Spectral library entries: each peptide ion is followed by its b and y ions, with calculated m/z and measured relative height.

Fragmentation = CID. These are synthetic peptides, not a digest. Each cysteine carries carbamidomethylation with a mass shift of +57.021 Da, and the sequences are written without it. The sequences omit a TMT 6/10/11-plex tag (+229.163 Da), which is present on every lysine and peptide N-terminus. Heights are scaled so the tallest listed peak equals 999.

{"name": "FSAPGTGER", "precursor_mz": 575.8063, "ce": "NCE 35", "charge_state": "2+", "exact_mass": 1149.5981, "mz_array": [175.119, 231.619, 304.162, 308.656, 344.175, 361.183, 377.239, 387.691, 462.231, 464.271, 519.252, 535.308, 616.305, 632.361, 687.342, 689.382, 774.374, 790.430, 847.451, 976.494], "intensity_array": [210, 70, 10, 20, 80, 40, 420, 20, 40, 559, 70, 999, 629, 40, 260, 260, 789, 270, 170, 579], "ann": ["y1", "y4^2+", "y2", "y6^2+", "y7^2+", "y3", "b1", "y8^2+", "y4", "b2", "y5", "b3", "y6", "b4", "y7", "b5", "y8", "b6", "b7", "b8"]}

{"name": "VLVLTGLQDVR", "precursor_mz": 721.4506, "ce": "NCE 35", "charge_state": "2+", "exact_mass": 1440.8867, "mz_array": [274.187, 329.239, 389.214, 442.323, 500.793, 517.273, 541.391, 630.357, 654.475, 687.378, 755.523, 788.426, 812.544, 901.510, 925.628, 1000.579, 1053.687, 1113.663, 1168.714, 1267.782], "intensity_array": [709, 230, 20, 270, 10, 20, 330, 20, 230, 130, 150, 180, 100, 270, 120, 220, 70, 370, 999, 50], "ann": ["y2", "b1", "y3", "b2", "y9^2+", "y4", "b3", "y5", "b4", "y6", "b5", "y7", "b6", "y8", "b7", "y9", "b8", "y10", "b9", "b10"]}

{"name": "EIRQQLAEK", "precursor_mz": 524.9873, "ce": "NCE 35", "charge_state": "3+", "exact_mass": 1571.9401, "mz_array": [288.681, 314.703, 359.213, 376.276, 378.732, 442.761, 472.297, 473.282, 499.303, 505.318, 534.822, 551.333, 576.355, 599.343, 607.875, 628.398, 689.440, 756.457, 817.498, 884.515, 945.557, 997.599, 1068.636, 1197.679], "intensity_array": [20, 130, 230, 320, 130, 150, 160, 60, 90, 410, 90, 40, 559, 260, 999, 50, 180, 20, 30, 10, 40, 10, 20, 20], "ann": ["y3^2+", "b3^2+", "b1", "y1", "b4^2+", "b5^2+", "b2", "y6^2+", "b6^2+", "y2", "b7^2+", "y7^2+", "y3", "b8^2+", "y8^2+", "b3", "y4", "b4", "y5", "b5", "y6", "b6", "b7", "b8"]}

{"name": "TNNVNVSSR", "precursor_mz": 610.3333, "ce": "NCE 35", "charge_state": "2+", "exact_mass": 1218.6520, "mz_array": [175.119, 262.151, 331.218, 349.183, 445.261, 448.251, 559.304, 562.294, 658.372, 661.363, 772.415, 775.406, 871.484, 889.449, 958.516, 1045.548], "intensity_array": [150, 100, 300, 175, 275, 200, 674, 375, 624, 225, 824, 350, 999, 624, 400, 450], "ann": ["y1", "y2", "b1", "y3", "b2", "y4", "b3", "y5", "b4", "y6", "b5", "y7", "b6", "y8", "b7", "b8"]}

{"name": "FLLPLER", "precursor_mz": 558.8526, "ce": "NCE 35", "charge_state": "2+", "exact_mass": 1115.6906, "mz_array": [175.119, 304.162, 377.239, 490.323, 514.298, 603.407, 627.382, 700.460, 740.466, 813.544, 942.586], "intensity_array": [230, 20, 260, 380, 270, 999, 170, 50, 330, 290, 500], "ann": ["y1", "y2", "b1", "b2", "y4", "b3", "y5", "b4", "y6", "b5", "b6"]}

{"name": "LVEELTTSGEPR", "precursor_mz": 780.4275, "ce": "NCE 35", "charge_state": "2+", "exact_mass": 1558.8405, "mz_array": [272.172, 343.254, 430.727, 442.323, 458.236, 545.268, 571.365, 646.315, 700.408, 747.363, 813.492, 860.447, 914.540, 989.490, 1015.587, 1102.619, 1118.532, 1159.641, 1217.601, 1288.683, 1385.736], "intensity_array": [559, 260, 10, 220, 30, 50, 270, 90, 360, 190, 220, 270, 150, 270, 80, 60, 340, 70, 430, 999, 40], "ann": ["y2", "b1", "y8^2+", "b2", "y4", "y5", "b3", "y6", "b4", "y7", "b5", "y8", "b6", "y9", "b7", "b8", "y10", "b9", "y11", "b10", "b11"]}